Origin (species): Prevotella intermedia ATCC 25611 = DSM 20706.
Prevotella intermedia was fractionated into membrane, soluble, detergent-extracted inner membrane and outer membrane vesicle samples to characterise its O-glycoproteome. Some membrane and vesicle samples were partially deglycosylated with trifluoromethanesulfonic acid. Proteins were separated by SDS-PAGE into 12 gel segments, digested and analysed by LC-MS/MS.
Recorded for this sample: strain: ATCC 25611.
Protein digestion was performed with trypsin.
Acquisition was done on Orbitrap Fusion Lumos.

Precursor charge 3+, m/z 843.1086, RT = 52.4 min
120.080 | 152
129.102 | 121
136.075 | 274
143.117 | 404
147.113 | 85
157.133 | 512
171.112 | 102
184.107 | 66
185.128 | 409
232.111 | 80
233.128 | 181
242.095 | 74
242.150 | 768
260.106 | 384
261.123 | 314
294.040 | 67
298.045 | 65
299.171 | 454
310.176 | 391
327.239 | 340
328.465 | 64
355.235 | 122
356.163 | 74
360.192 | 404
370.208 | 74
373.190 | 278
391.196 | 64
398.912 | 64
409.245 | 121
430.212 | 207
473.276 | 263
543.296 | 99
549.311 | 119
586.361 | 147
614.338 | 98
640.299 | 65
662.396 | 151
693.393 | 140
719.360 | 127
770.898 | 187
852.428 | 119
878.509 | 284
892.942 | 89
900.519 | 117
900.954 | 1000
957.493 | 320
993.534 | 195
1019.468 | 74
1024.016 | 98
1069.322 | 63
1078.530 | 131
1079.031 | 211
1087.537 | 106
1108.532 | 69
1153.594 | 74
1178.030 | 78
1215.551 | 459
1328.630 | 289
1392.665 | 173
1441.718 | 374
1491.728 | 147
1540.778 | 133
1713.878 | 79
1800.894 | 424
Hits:
#1 ALGIQMIPYVLIC[Cysteinyl]DGKGNIVYK (90%)
PTMs: cysteinylation on C13; Molecular formula: C114H187N27O31S3; Calculated monoisotopic mass: 2526.3048 Da; Error: -0.3 ppm; Cleavages seen: 16 of 21; Observed mass: 2526.304 Da
Fragment annotation: {"129.10": "y1-H2O", "136.08": "immonium Y", "143.12": "LG-CO internal", "147.11": "y1", "157.13": "a2", "171.11": "LG internal", "185.13": "b2", "232.11": "QM-CO internal", "233.13": "PY-CO internal", "242.15": "b3", "260.11": "QM internal", "261.12": "PY internal", "299.17": "GIQ internal", "310.18": "y2", "327.24": "a4", "355.24": "b4", "360.19": "PYV internal", "373.19": "IQM internal", "409.25": "y3", "430.21": "GIQM internal", "473.28": "IPYV internal", "586.36": "PYVLI internal", "614.34": "b6", "693.39": "y6", "770.90": "y13(2+)", "852.43": "y14(2+)", "878.51": "y8", "900.95": "y15(2+)", "957.49": "y16(2+)", "993.53": "y9", "1078.53": "y18-NH3(2+)", "1079.03": "y18-NH3(2+) isotope", "1215.55": "y10", "1328.63": "y11", "1441.72": "y12", "1540.78": "y13", "1800.89": "y15"}